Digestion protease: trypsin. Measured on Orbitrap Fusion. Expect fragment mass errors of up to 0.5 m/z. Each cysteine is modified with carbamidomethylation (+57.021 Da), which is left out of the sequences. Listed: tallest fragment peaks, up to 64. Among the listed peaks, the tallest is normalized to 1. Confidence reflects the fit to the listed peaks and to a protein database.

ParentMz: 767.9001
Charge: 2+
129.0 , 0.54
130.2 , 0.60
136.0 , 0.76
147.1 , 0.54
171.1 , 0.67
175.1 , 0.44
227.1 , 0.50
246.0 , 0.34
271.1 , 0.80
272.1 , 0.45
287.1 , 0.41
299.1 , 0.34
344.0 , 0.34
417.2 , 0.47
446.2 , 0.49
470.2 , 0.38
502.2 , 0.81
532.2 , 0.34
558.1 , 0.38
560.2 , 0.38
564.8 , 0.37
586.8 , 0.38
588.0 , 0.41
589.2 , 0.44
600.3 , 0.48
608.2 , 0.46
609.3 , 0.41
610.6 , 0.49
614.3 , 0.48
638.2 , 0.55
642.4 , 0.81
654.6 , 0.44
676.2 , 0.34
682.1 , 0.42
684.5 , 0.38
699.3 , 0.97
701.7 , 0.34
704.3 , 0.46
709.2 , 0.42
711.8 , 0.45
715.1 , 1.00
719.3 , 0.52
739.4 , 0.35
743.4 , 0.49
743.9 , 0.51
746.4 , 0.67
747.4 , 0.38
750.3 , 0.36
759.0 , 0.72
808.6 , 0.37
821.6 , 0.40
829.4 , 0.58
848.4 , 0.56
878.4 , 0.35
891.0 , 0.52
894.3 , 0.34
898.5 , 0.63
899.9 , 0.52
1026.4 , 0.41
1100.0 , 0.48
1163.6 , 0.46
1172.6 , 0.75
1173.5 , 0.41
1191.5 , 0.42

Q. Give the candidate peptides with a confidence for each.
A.
- GAGLTELM[Oxidation]HYSLVK [99%]

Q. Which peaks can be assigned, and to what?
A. 129.0 b2, 136.0 immonium Y, 147.1 y1, 246.0 y2, 299.1 b4, 446.2 y4, 609.3 y5, 739.4 y13^2, 746.4 y6, 747.4 y6 13C, 759.0 precursor-H2O^2